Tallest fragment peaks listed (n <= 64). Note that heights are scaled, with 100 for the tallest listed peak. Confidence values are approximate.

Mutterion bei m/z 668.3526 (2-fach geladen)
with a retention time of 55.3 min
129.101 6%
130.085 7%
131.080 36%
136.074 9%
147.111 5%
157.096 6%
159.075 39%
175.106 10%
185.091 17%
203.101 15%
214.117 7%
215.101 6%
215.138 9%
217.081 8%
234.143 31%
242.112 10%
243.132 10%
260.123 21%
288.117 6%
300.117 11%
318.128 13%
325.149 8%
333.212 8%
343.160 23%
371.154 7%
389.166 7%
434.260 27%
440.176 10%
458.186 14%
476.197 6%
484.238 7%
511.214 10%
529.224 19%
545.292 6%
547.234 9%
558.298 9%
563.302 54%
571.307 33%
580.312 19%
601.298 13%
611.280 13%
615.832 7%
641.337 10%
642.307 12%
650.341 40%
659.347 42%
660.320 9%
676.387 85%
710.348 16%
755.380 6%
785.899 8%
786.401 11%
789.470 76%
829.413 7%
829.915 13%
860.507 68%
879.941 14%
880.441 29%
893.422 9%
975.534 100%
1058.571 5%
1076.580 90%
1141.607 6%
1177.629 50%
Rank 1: SATTDALIETVSK (prob. 0.99)
Molecular formula: C56H98N14O23
Theoretical neutral mass: 1334.6929 Da
Backbone bonds with an ion: 11 of 12
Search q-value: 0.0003
Order not fixed by the main ion series: S1-A2
Peak identities: 129.101 -> y1-18; 130.085 -> y1-17; 131.080 -> a2; 147.111 -> y1; 159.075 -> b2; 175.106 -> internal TT-28; 185.091 -> internal TT-18; 203.101 -> internal TT; 215.138 -> internal IE-28; 217.081 -> internal TD; 234.143 -> y2; 242.112 -> b3-18; 243.132 -> internal IE; 260.123 -> b3; 288.117 -> internal TDA; 300.117 -> internal TTD-18; 318.128 -> internal TTD; 333.212 -> y3; 343.160 -> b4-18; 389.166 -> internal ATTD; 434.260 -> y4; 458.186 -> b5-18; 476.197 -> b5; 529.224 -> b6-18; 545.292 -> y5-18; 547.234 -> b6; 563.302 -> y5; 580.312 -> y11-18(2+); 615.832 -> y12-18(2+); 642.307 -> b7-18; 659.347 -> prec-18(2+); 660.320 -> b7; 676.387 -> y6; 789.470 -> y7; 860.507 -> y8; 975.534 -> y9; 1058.571 -> y10-18; 1076.580 -> y10; 1177.629 -> y11

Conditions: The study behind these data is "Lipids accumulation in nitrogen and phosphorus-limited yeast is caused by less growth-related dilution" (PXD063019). The study covers Yarrowia lipolytica and Rhodotorula toruloides. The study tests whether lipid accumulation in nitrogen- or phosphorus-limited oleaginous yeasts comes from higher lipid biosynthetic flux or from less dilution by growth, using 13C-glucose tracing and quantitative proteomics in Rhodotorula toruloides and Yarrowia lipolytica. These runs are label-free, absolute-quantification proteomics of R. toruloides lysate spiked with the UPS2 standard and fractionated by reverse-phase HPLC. Conditions of this sample: strain: IFO0880; material: cells; method: label-free data-dependent acquisition, Orbitrap Fusion Lumos. The protease used was trypsin. Acquired with HCD fragmentation.